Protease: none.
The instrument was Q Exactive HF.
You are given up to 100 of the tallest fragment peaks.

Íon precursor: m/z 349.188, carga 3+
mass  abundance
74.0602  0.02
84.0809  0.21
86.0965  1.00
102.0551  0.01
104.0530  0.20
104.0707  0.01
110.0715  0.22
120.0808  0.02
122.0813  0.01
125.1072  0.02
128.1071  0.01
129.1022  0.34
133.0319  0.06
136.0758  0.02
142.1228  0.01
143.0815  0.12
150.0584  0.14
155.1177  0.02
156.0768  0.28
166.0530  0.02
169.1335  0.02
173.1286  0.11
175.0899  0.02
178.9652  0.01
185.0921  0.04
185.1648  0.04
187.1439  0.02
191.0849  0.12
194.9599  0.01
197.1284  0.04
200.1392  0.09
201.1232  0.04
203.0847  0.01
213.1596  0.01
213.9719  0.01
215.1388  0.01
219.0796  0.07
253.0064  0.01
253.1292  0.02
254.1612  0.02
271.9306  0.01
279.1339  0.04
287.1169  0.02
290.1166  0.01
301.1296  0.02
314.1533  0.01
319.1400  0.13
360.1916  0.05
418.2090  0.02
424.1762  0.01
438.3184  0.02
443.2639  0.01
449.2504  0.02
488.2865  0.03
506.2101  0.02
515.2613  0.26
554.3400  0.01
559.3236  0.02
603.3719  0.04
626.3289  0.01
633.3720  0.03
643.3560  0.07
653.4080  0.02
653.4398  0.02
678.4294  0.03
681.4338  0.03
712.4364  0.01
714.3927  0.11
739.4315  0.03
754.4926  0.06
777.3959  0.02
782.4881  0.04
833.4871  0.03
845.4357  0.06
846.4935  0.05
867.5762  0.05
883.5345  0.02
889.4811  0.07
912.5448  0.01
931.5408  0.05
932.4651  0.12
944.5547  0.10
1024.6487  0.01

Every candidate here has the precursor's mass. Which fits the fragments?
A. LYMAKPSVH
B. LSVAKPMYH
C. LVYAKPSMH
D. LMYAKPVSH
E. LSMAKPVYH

Option E. b and y ions matched to peaks: 2 for A, 5 for B, 4 for C, 2 for D and 9 for E.

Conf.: almost certain, 99%
Identified fragments: 84.0809: K-NH3 immonium, 86.0965: L/I immonium, 104.0530: M immonium, 110.0715: H immonium, 136.0758: Y immonium, 156.0768: y1, 169.1335: PV-CO internal, 173.1286: a2, 175.0899: MA-CO internal, 191.0849: SM-CO internal, 197.1284: PV internal, 200.1392: AK internal, 201.1232: b2, 203.0847: MA internal, 219.0796: SM internal, 290.1166: SMA internal, 301.1296: y2-H2O, 314.1533: b3-H2O, 319.1400: y2, 360.1916: PVY internal, 418.2090: y3, 488.2865: KPVY internal, 515.2613: y4, 626.3289: y5-NH3, 643.3560: y5, 714.3927: y6, 845.4357: y7, 932.4651: y8